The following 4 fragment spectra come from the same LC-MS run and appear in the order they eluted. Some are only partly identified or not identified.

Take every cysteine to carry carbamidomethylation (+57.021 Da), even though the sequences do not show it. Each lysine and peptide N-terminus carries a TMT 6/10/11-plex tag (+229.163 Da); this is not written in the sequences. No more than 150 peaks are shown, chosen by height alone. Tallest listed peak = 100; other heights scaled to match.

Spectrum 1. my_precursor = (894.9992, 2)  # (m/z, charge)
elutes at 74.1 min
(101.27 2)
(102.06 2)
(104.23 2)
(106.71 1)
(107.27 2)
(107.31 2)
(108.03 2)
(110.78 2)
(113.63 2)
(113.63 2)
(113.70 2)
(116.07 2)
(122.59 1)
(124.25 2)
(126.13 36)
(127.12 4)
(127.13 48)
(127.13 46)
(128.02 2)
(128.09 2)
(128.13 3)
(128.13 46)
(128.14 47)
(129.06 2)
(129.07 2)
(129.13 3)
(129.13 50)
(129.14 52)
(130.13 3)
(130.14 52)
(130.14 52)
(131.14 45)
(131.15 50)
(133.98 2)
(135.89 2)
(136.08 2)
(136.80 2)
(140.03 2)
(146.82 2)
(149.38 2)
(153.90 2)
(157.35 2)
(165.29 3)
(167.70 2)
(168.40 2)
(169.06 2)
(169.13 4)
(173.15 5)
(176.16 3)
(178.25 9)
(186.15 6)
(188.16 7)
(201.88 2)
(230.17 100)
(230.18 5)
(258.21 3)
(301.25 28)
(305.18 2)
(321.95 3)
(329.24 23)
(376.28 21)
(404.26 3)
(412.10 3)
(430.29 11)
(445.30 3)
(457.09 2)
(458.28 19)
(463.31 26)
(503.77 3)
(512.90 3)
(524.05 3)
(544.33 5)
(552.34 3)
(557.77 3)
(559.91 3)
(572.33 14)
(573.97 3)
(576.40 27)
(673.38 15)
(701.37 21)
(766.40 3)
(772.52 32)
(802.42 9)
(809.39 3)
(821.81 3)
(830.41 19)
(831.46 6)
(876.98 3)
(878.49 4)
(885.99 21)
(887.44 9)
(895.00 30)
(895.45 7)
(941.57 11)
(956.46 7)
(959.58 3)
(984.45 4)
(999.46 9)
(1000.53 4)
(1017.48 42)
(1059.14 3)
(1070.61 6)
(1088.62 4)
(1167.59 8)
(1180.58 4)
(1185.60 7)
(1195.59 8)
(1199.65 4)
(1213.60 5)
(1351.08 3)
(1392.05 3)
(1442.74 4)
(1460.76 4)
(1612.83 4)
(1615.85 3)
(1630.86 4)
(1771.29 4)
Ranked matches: unidentified

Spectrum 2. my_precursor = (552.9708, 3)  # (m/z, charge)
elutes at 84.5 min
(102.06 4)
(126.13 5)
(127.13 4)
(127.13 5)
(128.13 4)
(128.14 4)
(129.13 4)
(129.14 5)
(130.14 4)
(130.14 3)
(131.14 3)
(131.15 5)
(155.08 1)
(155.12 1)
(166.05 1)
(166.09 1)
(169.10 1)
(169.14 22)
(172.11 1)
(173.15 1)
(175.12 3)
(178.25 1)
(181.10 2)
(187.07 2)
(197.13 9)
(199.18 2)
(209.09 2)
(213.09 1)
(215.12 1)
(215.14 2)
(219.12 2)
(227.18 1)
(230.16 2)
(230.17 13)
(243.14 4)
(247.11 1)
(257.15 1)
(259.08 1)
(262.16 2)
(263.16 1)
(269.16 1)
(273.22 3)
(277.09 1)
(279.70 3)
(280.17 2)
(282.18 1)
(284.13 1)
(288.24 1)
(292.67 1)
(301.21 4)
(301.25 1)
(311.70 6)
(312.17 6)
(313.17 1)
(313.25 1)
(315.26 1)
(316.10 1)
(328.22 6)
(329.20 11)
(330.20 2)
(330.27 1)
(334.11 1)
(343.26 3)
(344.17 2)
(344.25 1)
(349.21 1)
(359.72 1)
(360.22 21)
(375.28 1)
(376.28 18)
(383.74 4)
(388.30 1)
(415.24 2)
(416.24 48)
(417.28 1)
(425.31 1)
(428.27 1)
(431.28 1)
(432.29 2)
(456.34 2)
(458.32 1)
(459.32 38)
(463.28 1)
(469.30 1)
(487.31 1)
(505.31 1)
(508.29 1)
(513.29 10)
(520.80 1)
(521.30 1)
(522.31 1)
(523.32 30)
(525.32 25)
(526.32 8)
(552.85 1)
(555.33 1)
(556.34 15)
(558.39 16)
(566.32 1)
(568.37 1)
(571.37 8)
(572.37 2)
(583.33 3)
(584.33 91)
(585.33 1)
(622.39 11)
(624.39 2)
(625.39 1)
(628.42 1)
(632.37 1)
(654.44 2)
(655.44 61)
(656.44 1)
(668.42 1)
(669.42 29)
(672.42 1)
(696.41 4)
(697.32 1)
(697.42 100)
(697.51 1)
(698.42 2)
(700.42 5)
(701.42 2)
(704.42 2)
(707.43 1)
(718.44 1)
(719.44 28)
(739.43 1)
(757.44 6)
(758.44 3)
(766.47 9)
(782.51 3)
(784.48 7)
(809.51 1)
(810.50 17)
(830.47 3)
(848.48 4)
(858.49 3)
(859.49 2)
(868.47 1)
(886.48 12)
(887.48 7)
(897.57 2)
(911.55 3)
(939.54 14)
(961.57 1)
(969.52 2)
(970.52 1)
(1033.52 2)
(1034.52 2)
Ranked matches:
1. IIDEGEM[Oxidation]VPVPGR (0.90)
Precursor error: +9.1 ppm
Bond coverage: 11 of 12
Source protein: Citrate synthase (Dhaf_0903, B8FY79)
Residues: 63-75
Organism: Desulfitobacterium hafniense
Fragment annotation: 175.12: y1; 329.20: y3; 428.27: y4; 525.32: y5; 624.39: y6; 343.26: b1; 456.34: b2; 571.37: b3; 700.42: b4; 757.44: b5; 886.48: b6; 1033.52: b7; 215.12: y2-NH3; 312.17: y3-NH3; 508.29: y5-NH3; 707.43: y7-CH4SO; 739.43: b5-H2O; 868.47: b6-H2O; 969.52: b7-CH4SO; 315.26: a1; 672.42: a4; 858.49: a6; 102.06: immonium E; 230.17: whole tag; 126.13: reporter; 127.13: reporter; 127.13: reporter; 128.13: reporter; 128.14: reporter; 129.13: reporter; 129.14: reporter; 130.14: reporter; 130.14: reporter; 131.14: reporter; 131.15: reporter; 313.17: y3-NH3 iso1; 330.20: y3 iso1; 526.32: y5 iso1; 572.37: b3 iso1; 625.39: y6 iso1; 701.42: b4 iso1; 758.44: b5 iso1; 859.49: a6 iso1; 887.48: b6 iso1; 970.52: b7-CH4SO iso1; 1034.52: b7 iso1

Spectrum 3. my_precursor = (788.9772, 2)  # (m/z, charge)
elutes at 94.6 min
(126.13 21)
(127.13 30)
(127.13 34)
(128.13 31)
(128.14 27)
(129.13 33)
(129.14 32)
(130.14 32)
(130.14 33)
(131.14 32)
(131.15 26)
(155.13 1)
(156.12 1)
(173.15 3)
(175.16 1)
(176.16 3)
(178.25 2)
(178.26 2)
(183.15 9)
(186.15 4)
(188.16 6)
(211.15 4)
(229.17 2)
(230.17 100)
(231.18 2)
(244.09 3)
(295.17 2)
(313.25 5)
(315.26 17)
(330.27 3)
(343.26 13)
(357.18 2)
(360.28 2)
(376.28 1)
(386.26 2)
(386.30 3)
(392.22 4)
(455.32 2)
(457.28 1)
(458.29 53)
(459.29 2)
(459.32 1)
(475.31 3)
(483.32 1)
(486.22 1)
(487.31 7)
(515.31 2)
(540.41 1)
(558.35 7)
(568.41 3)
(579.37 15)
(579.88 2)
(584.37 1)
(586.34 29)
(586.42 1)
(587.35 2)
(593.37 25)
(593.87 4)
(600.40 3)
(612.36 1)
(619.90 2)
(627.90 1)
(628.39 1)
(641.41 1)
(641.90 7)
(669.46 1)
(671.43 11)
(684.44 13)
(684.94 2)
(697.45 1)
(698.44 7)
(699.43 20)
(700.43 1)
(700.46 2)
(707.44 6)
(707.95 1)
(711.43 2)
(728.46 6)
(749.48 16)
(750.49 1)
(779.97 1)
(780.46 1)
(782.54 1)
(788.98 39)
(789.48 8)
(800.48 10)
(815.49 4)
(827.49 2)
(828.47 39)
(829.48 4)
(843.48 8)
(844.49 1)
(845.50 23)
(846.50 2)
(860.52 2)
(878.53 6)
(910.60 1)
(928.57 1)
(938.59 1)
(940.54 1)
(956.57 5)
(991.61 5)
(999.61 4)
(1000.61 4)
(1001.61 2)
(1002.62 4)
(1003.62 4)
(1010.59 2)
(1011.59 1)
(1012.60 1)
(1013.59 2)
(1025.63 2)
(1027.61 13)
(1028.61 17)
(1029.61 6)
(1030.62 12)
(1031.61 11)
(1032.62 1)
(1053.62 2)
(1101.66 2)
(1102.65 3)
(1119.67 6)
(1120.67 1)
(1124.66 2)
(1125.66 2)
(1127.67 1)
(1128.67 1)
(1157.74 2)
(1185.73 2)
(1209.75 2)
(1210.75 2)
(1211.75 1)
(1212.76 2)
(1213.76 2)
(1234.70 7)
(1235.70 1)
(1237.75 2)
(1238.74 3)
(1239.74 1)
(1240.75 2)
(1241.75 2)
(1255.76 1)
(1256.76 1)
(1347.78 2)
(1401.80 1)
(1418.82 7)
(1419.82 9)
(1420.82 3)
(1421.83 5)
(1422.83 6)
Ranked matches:
1. IDQLEKPIY (0.99)
Precursor error: +7.6 ppm
Bond coverage: 8 of 8
Source protein: Putative cell wall binding repeat 2-containing protein (Dhaf_4483, B8FWI6)
Residues: 889-897
Organism: Desulfitobacterium hafniense
Fragment annotation: 295.17: y2; 392.22: y3; 749.48: y4; 878.53: y5; 991.61: y6; 1119.67: y7; 1234.70: y8; 343.26: b1; 458.29: b2; 586.34: b3; 699.43: b4; 828.47: b5; 1185.73: b6; 593.37: b6++; 641.90: b7++; 698.44: b8++; 860.52: y5-H2O; 1101.66: y7-H2O; 1102.65: y7-NH3; 584.37: b6-H2O++; 315.26: a1; 558.35: a3; 671.43: a4; 800.48: a5; 1157.74: a6; 779.97: precursor-H2O++; 788.98: precursor++; 357.18: internal-DQL; 486.22: internal-DQLE; 568.41: internal-KPI; 600.40: internal-LEK; 697.45: internal-LEKP; 728.46: internal-QLEK; 230.17: whole tag; 126.13: reporter; 127.13: reporter; 127.13: reporter; 128.13: reporter; 128.14: reporter; 129.13: reporter; 129.14: reporter; 130.14: reporter; 130.14: reporter; 131.14: reporter; 131.15: reporter; 231.18: whole tag iso1; 459.29: b2 iso1; 587.35: b3 iso1; 593.87: b6++ iso1; 700.43: b4 iso1; 750.49: y4 iso1; 789.48: precursor++ iso1; 829.48: b5 iso1; 1120.67: y7 iso1; 1235.70: y8 iso1

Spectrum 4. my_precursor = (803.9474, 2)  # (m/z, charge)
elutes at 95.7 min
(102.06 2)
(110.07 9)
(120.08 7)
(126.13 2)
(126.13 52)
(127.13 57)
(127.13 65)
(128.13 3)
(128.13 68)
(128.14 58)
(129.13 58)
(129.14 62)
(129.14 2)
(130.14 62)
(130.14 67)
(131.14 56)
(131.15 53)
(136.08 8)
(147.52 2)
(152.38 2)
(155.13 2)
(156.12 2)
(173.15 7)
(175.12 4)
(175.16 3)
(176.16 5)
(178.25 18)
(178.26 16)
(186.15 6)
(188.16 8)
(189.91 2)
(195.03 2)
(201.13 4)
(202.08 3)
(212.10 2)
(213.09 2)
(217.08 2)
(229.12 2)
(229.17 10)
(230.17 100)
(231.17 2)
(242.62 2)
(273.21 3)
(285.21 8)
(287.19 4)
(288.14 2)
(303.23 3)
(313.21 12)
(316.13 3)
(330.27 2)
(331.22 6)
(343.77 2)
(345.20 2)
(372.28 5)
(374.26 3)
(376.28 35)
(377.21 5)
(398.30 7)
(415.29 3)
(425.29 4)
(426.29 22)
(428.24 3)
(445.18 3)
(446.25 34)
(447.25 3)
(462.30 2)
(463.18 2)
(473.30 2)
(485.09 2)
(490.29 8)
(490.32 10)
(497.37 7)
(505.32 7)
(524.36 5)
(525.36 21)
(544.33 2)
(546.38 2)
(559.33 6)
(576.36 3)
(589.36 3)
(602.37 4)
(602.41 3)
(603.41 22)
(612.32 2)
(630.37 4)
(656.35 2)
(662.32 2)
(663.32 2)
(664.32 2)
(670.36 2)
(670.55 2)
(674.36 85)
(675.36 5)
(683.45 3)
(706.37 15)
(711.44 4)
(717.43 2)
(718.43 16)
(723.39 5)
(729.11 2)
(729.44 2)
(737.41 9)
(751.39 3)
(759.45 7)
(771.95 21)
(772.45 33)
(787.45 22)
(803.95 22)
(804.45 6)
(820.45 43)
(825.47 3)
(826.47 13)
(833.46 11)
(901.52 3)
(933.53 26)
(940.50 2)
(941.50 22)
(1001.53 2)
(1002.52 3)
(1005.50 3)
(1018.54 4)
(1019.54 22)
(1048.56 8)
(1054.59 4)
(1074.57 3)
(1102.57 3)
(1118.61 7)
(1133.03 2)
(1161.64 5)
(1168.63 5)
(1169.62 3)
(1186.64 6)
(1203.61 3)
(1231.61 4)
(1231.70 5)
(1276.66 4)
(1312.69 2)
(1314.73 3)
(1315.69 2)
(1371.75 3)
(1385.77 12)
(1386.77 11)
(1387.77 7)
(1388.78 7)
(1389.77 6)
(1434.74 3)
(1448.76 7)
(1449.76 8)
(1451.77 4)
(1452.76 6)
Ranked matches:
1. TDLDLPW[Dioxidation]EK (0.90)
Precursor error: +9.1 ppm
Bond coverage: 8 of 8
Source protein: S-adenosylmethionine synthase (metK, B8FSB9)
Residues: 375-383
Organism: Desulfitobacterium hafniense
Fragment annotation: 376.28: y1; 505.32: y2; 723.39: y3; 820.45: y4; 933.53: y5; 1048.56: y6; 1161.64: y7; 1276.66: y8; 331.22: b1; 446.25: b2; 559.33: b3; 674.36: b4; 787.45: b5; 1102.57: b7; 1231.61: b8; 706.37: y3-NH3; 428.24: b2-H2O; 656.35: b4-H2O; 303.23: a1; 759.45: a5; 1074.57: a7; 1203.61: a8; 803.95: precursor++; 445.18: internal-PW[Dioxidation]E; 102.06: immonium E; 230.17: whole tag; 126.13: reporter; 126.13: reporter; 127.13: reporter; 127.13: reporter; 128.13: reporter; 128.13: reporter; 128.14: reporter; 129.13: reporter; 129.14: reporter; 129.14: reporter; 130.14: reporter; 130.14: reporter; 131.14: reporter; 131.15: reporter; 231.17: whole tag iso1; 447.25: b2 iso1; 675.36: b4 iso1; 804.45: precursor++ iso1

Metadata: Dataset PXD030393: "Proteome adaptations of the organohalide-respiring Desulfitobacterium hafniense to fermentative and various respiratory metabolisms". The biological material was derived from Desulfitobacterium hafniense DCB-2. Sample details: strain: DCB-2; material: cells; extract: OFF-Gel peptide fraction; fraction: 01. The digestion used trypsin. Run on Orbitrap Fusion Lumos, fragmented with HCD.